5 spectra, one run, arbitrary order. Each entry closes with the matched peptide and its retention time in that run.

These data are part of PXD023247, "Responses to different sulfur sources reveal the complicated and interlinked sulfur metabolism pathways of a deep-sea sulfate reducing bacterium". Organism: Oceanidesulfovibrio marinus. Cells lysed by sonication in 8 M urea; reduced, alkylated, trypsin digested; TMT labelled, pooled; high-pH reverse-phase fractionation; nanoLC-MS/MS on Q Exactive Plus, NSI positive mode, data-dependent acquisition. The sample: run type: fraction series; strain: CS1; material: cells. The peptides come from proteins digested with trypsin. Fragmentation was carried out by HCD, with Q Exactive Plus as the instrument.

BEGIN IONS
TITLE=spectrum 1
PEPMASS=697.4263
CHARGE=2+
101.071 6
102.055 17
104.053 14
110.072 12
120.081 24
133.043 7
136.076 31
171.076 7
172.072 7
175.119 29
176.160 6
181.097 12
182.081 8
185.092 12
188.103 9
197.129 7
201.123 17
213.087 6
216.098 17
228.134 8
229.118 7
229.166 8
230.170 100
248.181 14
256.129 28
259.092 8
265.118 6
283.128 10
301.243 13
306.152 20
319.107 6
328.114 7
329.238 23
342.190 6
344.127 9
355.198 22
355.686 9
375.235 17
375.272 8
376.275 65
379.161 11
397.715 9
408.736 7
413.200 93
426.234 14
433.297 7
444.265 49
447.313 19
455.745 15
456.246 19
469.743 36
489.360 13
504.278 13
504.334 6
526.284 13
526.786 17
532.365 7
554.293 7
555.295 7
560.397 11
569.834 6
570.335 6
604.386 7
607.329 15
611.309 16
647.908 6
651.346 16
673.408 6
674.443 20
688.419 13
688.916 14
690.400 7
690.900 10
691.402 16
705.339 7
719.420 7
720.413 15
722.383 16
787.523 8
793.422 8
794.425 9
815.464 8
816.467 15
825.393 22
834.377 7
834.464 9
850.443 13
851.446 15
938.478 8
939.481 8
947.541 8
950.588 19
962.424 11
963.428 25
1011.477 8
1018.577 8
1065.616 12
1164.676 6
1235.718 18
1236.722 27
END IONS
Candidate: [TMT6plex]-VDYINLAK[TMT6plex] [99%]
Peak identities:
  136.076 Y immonium
  230.170 whole tag
  301.243 a1
  329.238 b1
  376.275 y1
  444.265 b2
  447.313 y2
  560.397 y3
  607.329 b3
  674.443 y4
  688.419 parent-18^2
  688.916 parent-17^2
  720.413 b4
  787.523 y5
  834.464 b5
  947.541 b6
  950.588 y6
  1018.577 b7
  1065.616 y7
RT: 40.6 min

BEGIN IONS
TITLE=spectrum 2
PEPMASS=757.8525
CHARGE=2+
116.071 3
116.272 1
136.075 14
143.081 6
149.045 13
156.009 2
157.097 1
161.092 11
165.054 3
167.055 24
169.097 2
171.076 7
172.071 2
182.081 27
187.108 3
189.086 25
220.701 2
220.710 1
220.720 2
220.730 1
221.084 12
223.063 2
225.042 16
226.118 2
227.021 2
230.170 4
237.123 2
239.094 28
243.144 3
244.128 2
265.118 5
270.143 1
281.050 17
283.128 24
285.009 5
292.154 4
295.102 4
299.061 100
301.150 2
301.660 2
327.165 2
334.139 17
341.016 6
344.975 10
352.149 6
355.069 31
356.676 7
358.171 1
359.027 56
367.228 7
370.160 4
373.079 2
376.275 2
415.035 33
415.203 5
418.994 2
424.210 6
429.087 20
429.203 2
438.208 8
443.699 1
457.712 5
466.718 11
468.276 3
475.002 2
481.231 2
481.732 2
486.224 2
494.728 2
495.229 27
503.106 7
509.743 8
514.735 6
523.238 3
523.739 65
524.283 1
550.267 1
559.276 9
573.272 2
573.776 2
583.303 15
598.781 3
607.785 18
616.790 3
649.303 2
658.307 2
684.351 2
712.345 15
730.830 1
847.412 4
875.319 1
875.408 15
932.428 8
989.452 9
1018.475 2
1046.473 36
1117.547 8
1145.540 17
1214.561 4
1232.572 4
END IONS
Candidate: [TMT6plex]-HTDEYGGGVSTY [99%]
Peak identities:
  136.075 Y immonium
  172.071 GGG internal
  182.081 y1
  226.118 GVS-18 internal
  230.170 whole tag
  244.128 GVS internal
  265.118 y2-18
  283.128 y2
  301.150 GGVS internal
  352.149 y3-18
  367.228 b1
  370.160 y3
  457.712 b6-18^2
  466.718 b6^2
  468.276 b2
  486.224 b7-18^2
  495.229 b7^2
  514.735 b8-18^2
  523.739 b8^2
  573.272 b9^2
  573.776 b9^2 M+1
  583.303 b3
  607.785 b10-18^2
  616.790 b10^2
  658.307 b11-18^2
  684.351 a4
  712.345 b4
  847.412 a5
  875.408 b5
  932.428 b6
  989.452 b7
  1018.475 a8
  1046.473 b8
  1117.547 a9
  1145.540 b9
  1214.561 b10-18
  1232.572 b10
RT: 17.3 min

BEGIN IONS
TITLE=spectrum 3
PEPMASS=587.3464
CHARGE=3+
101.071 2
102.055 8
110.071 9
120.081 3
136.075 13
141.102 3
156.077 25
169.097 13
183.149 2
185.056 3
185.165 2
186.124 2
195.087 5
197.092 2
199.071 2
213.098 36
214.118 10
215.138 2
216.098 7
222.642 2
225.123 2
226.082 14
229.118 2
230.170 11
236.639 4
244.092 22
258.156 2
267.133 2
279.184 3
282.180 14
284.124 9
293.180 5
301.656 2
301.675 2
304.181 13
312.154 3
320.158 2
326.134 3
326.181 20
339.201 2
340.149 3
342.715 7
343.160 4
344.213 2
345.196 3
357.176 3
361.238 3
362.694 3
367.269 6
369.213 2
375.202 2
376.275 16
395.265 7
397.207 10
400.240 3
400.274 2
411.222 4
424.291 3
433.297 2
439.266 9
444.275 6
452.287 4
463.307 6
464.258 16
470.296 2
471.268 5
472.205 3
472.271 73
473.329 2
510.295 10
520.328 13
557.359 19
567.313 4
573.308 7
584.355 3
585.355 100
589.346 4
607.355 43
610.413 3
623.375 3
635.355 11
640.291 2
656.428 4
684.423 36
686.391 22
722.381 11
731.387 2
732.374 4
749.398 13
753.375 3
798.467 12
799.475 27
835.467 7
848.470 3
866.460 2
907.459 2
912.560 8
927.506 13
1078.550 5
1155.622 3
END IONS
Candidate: [TMT6plex]-DVELILVNN[Deamidated]GSK[TMT6plex] [99%]
Peak identities:
  102.055 E immonium
  230.170 whole tag
  345.196 b1
  375.202 y5^2
  376.275 y1
  463.307 y2
  472.271 y7-18^2
  520.328 y3
  573.308 b3
  585.355 y9-18^2
  635.355 y4
  686.391 b4
  731.387 y5-18
  732.374 y5-17
  749.398 y5
  799.475 b5
  848.470 y6
  912.560 b6
RT: 45.6 min

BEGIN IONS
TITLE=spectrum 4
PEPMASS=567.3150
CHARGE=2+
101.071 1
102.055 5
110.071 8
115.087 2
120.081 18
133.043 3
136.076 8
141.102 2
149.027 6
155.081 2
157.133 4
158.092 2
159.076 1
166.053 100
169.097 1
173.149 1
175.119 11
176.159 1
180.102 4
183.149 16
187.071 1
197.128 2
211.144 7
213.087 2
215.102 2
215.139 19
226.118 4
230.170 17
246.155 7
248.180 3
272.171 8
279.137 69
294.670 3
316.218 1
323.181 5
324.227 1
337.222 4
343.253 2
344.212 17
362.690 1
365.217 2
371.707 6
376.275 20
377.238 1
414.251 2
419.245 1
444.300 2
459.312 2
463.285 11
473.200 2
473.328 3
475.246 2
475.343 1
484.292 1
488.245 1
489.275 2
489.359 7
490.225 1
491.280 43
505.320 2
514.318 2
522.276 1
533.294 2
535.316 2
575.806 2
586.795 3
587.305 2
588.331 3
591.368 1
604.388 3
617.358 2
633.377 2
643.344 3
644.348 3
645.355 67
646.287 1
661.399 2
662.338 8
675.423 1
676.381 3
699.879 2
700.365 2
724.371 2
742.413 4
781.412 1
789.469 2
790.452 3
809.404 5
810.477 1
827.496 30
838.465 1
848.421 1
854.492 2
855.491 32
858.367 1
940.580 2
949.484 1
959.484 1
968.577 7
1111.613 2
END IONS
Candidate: [TMT6plex]-NFPGPILM[Oxidation] [99%]
Peak identities:
  102.055 y1-64
  120.081 F immonium
  155.081 PG internal
  166.053 y1
  183.149 PI-28 internal
  211.144 PI internal
  215.139 y2-64
  230.170 whole tag
  279.137 y2
  316.218 a1
  324.227 PIL internal
  344.212 b1
  365.217 PGPI internal
  463.285 a2
  489.275 y4
  491.280 b2
  535.316 parent-64^2
  588.331 b3
  617.358 a4
  643.344 y6
  645.355 b4
  742.413 b5
  827.496 a6
  838.465 b6-17
  855.491 b6
  940.580 a7
  968.577 b7
RT: 45.9 min

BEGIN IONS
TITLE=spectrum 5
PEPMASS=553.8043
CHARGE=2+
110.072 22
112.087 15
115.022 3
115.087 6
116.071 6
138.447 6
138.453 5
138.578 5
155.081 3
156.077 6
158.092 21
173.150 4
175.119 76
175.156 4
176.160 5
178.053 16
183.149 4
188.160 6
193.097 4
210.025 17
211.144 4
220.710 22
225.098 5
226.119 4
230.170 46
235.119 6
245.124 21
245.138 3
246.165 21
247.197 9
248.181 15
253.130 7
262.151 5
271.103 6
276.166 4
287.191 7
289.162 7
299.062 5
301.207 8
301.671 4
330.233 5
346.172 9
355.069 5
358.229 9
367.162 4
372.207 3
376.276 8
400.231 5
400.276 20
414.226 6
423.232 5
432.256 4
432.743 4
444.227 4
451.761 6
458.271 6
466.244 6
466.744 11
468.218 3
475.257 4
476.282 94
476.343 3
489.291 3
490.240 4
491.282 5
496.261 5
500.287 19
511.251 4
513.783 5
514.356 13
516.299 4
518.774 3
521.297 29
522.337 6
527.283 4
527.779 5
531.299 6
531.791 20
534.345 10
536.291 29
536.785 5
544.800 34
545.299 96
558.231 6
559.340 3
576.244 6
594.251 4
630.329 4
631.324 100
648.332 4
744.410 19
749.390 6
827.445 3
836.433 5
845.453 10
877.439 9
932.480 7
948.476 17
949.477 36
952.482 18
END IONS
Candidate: [TMT6plex]-GATGDLTSR [99%]
Peak identities:
  112.087 R-17 immonium
  158.092 y1-17
  175.119 y1
  230.170 whole tag
  245.124 y2-17
  262.151 y2
  287.191 b1
  330.233 a2
  346.172 y3-17
  358.229 b2
  458.271 y4-18
  476.282 y4
  516.299 b4
  544.800 parent-18^2
  631.324 b5
  648.332 y6
  744.410 b6
  827.445 b7-18
  845.453 b7
  932.480 b8
RT: 11.7 min